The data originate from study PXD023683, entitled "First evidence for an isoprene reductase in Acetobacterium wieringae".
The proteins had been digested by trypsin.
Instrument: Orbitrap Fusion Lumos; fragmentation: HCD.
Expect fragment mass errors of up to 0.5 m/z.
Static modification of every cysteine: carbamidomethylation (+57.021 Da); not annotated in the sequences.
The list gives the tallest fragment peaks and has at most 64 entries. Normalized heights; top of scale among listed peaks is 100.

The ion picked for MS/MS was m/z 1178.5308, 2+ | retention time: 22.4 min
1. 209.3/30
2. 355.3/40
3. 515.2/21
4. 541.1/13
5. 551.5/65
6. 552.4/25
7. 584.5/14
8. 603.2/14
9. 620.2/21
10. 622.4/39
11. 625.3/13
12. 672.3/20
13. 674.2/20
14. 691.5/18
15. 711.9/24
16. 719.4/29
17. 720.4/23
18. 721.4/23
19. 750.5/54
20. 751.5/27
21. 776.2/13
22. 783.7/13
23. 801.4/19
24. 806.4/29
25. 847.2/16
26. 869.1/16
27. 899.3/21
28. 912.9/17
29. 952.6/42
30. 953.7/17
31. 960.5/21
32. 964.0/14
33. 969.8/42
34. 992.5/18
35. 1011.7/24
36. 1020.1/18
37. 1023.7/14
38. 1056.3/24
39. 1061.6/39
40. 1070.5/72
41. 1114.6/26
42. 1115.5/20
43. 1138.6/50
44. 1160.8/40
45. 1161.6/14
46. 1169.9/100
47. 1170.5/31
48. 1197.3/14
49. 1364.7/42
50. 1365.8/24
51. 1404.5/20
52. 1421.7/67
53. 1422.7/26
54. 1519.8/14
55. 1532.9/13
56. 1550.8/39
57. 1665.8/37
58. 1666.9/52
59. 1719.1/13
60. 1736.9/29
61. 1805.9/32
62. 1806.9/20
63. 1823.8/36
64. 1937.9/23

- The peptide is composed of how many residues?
  Number of residues: 23.

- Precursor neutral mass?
  The calculation (m/z − 1.00728) × 2 returns 2355.047 Da.

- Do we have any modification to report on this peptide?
  No, none.

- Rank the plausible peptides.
  SETTNSADEGPEGESDKAPVHAK [confident]

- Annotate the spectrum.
  * 355.3 = y3
* 515.2 = b5-H2O
* 551.5 = y5
* 552.4 = y5 M+1
* 603.2 = b6-NH3
* 620.2 = b6
* 622.4 = y6
* 674.2 = b7-NH3
* 691.5 = b7
* 750.5 = y7
* 751.5 = y7 M+1
* 776.2 = y15^2+
* 806.4 = b8
* 869.1 = y17^2+
* 952.6 = y9
* 953.7 = y9 M+1
* 960.5 = y19-H2O^2+
* 969.8 = y19^2+
* 992.5 = b10
* 1020.1 = y20^2+
* 1070.5 = y21^2+
* 1138.6 = y11
* 1169.9 = p-H2O^2+
* 1364.7 = y13
* 1365.8 = y13 M+1
* 1404.5 = b14
* 1421.7 = y14
* 1422.7 = y14 M+1
* 1532.9 = y15-H2O
* 1550.8 = y15
* 1665.8 = y16
* 1736.9 = y17
* 1805.9 = b18
* 1823.8 = y18
* 1937.9 = y19

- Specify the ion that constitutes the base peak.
  The signal at m/z 1169.9 corresponds to p-H2O^2+, namely the whole peptide after loss of water.

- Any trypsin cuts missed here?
  1 missed, following K17.